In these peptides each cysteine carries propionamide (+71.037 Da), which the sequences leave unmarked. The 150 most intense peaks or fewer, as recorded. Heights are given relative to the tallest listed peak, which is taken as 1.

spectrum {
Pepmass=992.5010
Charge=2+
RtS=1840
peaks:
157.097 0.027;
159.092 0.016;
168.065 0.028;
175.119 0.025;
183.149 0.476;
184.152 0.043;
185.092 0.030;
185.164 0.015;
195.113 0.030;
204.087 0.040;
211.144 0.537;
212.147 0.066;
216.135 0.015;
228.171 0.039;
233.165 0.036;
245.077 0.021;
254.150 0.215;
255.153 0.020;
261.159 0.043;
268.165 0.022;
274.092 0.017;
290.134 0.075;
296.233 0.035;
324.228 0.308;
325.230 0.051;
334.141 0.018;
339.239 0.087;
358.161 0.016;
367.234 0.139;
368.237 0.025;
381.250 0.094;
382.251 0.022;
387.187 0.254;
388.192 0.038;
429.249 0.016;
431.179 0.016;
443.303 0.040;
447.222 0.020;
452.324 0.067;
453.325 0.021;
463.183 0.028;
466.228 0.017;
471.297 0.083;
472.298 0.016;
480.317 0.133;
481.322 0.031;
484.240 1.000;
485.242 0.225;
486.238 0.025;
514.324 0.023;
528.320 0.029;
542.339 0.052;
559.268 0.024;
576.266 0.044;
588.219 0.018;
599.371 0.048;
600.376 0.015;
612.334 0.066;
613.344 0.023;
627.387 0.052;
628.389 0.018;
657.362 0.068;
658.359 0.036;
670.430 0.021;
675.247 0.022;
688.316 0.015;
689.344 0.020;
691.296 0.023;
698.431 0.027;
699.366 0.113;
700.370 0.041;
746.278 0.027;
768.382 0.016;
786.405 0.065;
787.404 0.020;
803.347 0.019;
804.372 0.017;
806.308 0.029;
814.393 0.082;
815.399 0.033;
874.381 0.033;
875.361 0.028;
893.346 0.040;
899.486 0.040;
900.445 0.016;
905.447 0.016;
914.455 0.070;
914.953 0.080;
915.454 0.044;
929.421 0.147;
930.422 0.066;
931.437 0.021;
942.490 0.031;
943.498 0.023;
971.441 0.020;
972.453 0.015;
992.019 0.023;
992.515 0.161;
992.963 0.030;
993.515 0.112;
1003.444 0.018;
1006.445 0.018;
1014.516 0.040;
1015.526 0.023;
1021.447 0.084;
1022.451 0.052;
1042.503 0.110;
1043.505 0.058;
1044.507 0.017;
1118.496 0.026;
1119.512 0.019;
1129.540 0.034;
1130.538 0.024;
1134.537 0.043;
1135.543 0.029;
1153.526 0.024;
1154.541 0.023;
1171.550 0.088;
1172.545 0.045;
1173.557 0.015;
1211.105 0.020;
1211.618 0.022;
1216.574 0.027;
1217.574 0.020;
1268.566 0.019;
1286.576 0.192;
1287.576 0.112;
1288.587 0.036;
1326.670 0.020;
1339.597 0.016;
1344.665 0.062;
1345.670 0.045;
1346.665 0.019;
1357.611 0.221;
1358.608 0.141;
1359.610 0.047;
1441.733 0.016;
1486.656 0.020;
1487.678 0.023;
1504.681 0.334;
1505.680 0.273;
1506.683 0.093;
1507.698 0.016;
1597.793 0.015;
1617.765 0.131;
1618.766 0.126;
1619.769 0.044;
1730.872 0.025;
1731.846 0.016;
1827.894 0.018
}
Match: GVPIIFADELDDSKPPPSS
Posterior probability: 99%
Other candidates: none
Mods: none; Chemical formula: C89H138N20O31; Intensity explained: 76%; Backbone bonds with an ion: 15 of 18; Protein match: Dystroglycan 1 (Dag1, Q62165); Location: 793-811; Taxon: Mus musculus; Observed mass: 1982.987 Da; Cleavage: one end was not made by the enzyme; Residues whose order the peaks leave open: G1-V2, P17-S19
Assigned peaks:
m/z 290.13: y3
m/z 387.19: y4
m/z 484.24: y5
m/z 612.33: y6
m/z 699.37: y7
m/z 814.39: y8
m/z 929.42: y9
m/z 1042.50: y10
m/z 1171.55: y11
m/z 1286.58: y12
m/z 1357.61: y13
m/z 1504.68: y14
m/z 1617.77: y15
m/z 1827.89: y17
m/z 914.46: y17++
m/z 157.10: b2
m/z 254.15: b3
m/z 367.23: b4
m/z 480.32: b5
m/z 627.39: b6
m/z 942.49: b9
m/z 466.23: y5-H2O
m/z 1153.53: y11-H2O
m/z 1268.57: y12-H2O
m/z 1339.60: y13-H2O
m/z 1486.66: y14-H2O
m/z 905.45: y17-H2O++
m/z 339.24: a4
m/z 452.32: a5
m/z 183.15: internal PI-CO
m/z 185.09: internal PS
m/z 195.11: internal PP
m/z 211.14: internal PI
m/z 216.14: internal SK
m/z 233.17: internal IF-CO
m/z 245.08: internal DE
m/z 261.16: internal IF
m/z 324.23: internal PII
m/z 334.14: internal FAD
m/z 358.16: internal DEL
m/z 431.18: internal LDDS
m/z 447.22: internal IFAD
m/z 463.18: internal FADE
m/z 471.30: internal PIIF
m/z 657.36: internal PIIFAD
m/z 184.15: internal PI-CO iso1
m/z 212.15: internal PI iso1
m/z 255.15: b3 iso1
m/z 325.23: internal PII iso1
m/z 368.24: b4 iso1
m/z 388.19: y4 iso1
m/z 453.33: a5 iso1
m/z 472.30: internal PIIF iso1
m/z 481.32: b5 iso1
m/z 485.24: y5 iso1
m/z 628.39: b6 iso1
m/z 700.37: y7 iso1
m/z 815.40: y8 iso1
m/z 914.95: y17++ iso1
m/z 915.45: y17++ iso2
m/z 930.42: y9 iso1
m/z 943.50: b9 iso1
m/z 1043.51: y10 iso1
m/z 1044.51: y10 iso2
m/z 1172.55: y11 iso1
m/z 1173.56: y11 iso2
m/z 1287.58: y12 iso1
m/z 1288.59: y12 iso2
m/z 1358.61: y13 iso1
m/z 1359.61: y13 iso2
m/z 1505.68: y14 iso1
m/z 1506.68: y14 iso2
m/z 1507.70: y14 iso3
m/z 1618.77: y15 iso1
m/z 1619.77: y15 iso2

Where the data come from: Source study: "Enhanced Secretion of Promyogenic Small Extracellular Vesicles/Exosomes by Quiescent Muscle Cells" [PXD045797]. The sample under study is from Mus musculus. Exosome pellets from ultracentrifugation, lysed, 50 µg run on SDS-PAGE, lanes cut into 10 slices, reduced, alkylated, in-gel trypsin digest, C18 tip desalting; nanoLC on PepMap C18 25 cm column, 60 min gradient, Orbitrap Exploris 240. Experimental condition: strain: C2C12A2 myoblast subclone; material: small extracellular vesicles (exosomes) from culture supernatant; extract: ultracentrifugation exosome pellet, SDS-PAGE in-gel trypsin digest. Enzyme used for proteolysis: trypsin. Fragmentation: HCD; instrument: Orbitrap Exploris 240.